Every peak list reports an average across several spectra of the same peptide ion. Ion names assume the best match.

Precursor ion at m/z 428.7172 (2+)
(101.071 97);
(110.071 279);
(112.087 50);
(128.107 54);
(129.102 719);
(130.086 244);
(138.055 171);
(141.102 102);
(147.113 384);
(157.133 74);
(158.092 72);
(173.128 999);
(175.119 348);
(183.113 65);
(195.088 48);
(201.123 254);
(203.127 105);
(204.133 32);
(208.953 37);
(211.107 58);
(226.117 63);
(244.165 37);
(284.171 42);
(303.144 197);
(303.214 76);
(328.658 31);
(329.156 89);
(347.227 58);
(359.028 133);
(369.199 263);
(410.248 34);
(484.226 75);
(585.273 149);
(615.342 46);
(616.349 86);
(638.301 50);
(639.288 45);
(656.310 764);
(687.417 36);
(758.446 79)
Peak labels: a2 173.13, y6 656.31, y1 175.12, imm H 110.07, y3 369.20, b2 201.12, y5 585.27, y4 484.23, y1-17 158.09, b2-18 183.11, imm R-17 112.09, y6-18 638.30, int. GH 195.09, y6-17 639.29, a3 244.17, y6^2 328.66
Match: TVATDGHR (confidence 99%)
Chemical formula: C34H57N13O13
Intensity explained: 54%
Backbone bonds with an ion: 5 of 7
Source protein: Beta sliding clamp (dnaN, P0A988)
Stretches of unproven order: T1-V2, G6-H7

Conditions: The sample was obtained from Escherichia coli. Fragmentation: HCD.